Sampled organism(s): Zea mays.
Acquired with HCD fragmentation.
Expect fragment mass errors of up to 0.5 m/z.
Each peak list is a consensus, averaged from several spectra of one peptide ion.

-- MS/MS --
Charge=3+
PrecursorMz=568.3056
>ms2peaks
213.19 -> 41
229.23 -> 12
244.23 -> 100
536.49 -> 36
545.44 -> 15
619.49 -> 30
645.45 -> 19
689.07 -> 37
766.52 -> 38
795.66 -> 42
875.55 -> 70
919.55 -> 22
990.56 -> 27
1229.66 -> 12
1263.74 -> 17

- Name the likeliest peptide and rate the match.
  * IVNLSSVAHHHTYPK - 99%

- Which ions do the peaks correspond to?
  * 244.23 = y2
* 645.45 = y5
* 919.55 = y7
* 990.56 = y8
* 545.44 = y9(2+)
* 1263.74 = y11
* 689.07 = y12(2+)
* 795.66 = y14(2+)
* 213.19 = b2
* 536.49 = y9-18(2+)
* 766.52 = b8-18

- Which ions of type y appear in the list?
  y2, y5, y7, y8, y9, y11, y12 and y14.

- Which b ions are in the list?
  b2.

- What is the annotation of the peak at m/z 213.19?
  That's b2 at m/z 213.19, in other words the first 2 residues (IV), charge 1+.

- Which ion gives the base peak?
  m/z 244.23: y2, the last 2 residues (PK), charge 1+.